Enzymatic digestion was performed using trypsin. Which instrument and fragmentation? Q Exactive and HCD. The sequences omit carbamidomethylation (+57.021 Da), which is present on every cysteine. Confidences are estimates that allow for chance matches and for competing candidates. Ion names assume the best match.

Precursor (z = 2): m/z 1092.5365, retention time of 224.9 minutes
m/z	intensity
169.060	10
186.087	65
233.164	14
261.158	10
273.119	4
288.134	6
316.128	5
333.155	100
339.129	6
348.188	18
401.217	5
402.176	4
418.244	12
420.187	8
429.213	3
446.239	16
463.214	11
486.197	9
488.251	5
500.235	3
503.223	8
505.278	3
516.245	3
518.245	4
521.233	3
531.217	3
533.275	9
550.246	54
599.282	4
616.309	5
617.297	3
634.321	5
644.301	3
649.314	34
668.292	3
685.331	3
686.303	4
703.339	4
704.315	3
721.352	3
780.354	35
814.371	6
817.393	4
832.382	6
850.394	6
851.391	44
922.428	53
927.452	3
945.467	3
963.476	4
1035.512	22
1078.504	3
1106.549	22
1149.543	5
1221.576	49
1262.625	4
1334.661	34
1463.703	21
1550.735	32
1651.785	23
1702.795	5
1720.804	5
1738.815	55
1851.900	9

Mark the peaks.
333.16 (b3) | 186.09 (b2) | 1738.82 (y17) | 550.25 (y5) | 922.43 (y9) | 1221.58 (y12) | 851.39 (y8) | 780.35 (y7) | 1334.66 (y13) | 649.31 (y6) | 1550.74 (y15) | 1651.79 (y16) | 1035.51 (y10) | 1106.55 (y11) | 1463.70 (y14) | 348.19 (y3) | 446.24 (b4) | 418.24 (a4) | 463.21 (y4) | 169.06 (b2-NH3) | 261.16 (y2) | 533.28 (b5) | 1851.90 (y18) | 850.39 (b8) | 832.38 (b8-H2O) | 1720.80 (y17-H2O) | 634.32 (b6) | 1149.54 (b11) | 316.13 (b3-NH3) | 616.31 (b6-H2O) | 963.48 (b9) | 817.39 (y16-H2O++) | 703.34 (b7-H2O) | 1262.63 (b12) | 516.25 (b5-NH3) | 721.35 (b7) | 945.47 (b9-H2O) | 505.28 (a5) | 617.30 (b6-NH3) | 429.21 (b4-NH3) | 1078.50 (b10)

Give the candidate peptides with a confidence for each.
{"GQFISTSEIDALAAMVSDSNK": "90%"}

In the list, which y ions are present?
y2, y3, y4, y5, y6, y7, y8, y9, y10, y11, y12, y13, y14, y15, y16, y17 and y18.

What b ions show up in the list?
b2, b3, b4, b5, b6, b7, b8, b9, b10, b11 and b12.